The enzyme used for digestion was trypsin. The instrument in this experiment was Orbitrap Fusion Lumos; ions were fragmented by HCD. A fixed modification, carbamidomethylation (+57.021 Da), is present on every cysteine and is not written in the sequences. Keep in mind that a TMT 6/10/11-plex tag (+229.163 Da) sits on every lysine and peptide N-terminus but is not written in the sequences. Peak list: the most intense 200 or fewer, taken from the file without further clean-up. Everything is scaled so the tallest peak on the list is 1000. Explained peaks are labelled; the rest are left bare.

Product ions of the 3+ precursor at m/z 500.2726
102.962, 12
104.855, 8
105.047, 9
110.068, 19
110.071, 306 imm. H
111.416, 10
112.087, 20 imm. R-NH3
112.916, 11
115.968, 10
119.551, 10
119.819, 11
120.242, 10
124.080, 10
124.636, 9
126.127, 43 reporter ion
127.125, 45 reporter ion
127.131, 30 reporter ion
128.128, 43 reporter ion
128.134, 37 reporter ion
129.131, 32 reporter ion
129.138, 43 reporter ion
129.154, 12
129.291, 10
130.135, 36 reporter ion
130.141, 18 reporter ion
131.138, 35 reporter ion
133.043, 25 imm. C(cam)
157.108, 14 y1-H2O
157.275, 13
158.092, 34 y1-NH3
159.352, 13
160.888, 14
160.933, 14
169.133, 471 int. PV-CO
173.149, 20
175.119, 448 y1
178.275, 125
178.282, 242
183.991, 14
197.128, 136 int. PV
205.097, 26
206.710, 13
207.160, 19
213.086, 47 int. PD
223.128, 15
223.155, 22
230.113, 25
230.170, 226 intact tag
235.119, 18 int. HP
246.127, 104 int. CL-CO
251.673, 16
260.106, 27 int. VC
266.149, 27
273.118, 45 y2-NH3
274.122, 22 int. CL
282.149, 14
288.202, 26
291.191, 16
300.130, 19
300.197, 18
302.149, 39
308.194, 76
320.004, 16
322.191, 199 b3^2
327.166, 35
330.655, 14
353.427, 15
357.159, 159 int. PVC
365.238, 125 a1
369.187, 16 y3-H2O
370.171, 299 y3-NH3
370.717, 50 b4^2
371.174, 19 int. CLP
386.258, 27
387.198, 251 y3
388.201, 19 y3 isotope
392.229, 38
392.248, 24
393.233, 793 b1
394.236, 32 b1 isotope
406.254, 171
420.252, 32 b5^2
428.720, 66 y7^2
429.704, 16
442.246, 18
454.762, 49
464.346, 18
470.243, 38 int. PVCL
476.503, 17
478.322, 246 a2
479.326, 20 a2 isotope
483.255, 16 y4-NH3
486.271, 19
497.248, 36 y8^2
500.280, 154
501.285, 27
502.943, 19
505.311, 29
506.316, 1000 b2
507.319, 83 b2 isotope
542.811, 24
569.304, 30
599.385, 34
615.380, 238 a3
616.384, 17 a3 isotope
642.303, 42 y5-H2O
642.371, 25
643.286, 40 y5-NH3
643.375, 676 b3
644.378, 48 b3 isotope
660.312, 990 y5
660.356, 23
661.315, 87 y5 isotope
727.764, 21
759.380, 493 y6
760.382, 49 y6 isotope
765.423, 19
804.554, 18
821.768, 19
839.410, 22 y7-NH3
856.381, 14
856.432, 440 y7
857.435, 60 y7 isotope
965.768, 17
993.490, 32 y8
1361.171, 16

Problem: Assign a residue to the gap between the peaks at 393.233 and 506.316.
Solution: The separation is 113.083, consistent with leucine or isoleucine (L/I) at residue mass 113.084.

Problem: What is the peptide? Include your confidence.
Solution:
1. YIHPVCLPDR - 99%

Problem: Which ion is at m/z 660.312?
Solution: m/z 660.312 represents y5, namely the last 5 residues (CLPDR), charge 1+.

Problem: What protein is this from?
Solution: Prothrombin (F2, A0A8C0PX10, Canis lupus), residues 476 to 485.